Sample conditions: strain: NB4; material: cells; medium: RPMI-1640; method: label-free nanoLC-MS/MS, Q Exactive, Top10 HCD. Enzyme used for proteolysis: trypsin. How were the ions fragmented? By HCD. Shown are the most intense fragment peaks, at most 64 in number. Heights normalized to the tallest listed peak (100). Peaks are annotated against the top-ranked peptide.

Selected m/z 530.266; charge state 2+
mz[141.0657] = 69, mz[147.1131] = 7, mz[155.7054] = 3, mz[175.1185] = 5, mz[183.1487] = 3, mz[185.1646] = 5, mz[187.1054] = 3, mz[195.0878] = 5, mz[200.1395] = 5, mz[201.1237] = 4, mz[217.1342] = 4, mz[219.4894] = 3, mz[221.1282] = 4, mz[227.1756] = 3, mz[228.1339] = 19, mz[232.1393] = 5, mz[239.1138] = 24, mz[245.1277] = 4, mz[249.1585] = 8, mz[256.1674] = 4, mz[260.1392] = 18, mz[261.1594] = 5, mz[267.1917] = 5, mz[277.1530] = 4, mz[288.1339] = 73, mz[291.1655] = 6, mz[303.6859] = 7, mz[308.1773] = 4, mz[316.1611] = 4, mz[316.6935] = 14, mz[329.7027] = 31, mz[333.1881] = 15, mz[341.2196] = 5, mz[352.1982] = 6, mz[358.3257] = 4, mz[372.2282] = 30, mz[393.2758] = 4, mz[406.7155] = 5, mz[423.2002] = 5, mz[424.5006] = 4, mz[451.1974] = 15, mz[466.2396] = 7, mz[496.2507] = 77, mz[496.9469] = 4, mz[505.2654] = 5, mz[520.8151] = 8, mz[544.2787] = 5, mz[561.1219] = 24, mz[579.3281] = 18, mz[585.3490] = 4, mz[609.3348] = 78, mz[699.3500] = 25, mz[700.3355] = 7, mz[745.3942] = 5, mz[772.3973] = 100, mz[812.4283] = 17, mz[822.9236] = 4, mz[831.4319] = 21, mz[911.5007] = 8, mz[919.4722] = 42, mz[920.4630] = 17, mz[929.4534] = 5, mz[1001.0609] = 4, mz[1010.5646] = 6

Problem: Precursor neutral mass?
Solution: It comes to 1058.517 Da, via (m/z − 1.00728) × 2.

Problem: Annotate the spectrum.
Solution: y1 +R = 175.1185 | y2 +G = 232.1393 | y3 +T = 333.1881 | y4 +Y = 496.2507 | y5 +L = 609.3348 | y6 +Y = 772.3973 | y7 +F = 919.4722 | b1 +[+43.0058]-P = 141.0657 | b2 +F = 288.1339 | b3 +Y = 451.1974 | y3-NH3 = 316.1611 | a2 = 260.1392 | a3 = 423.2002 | internal YL-CO = 249.1585 | internal YL = 277.1530

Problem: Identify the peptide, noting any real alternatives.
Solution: {"[+43.0058]-PFYLYTGR": "firm, 99%"}

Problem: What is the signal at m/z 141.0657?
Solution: It is b1 at m/z 141.0657: the first residue (P), charge 1+.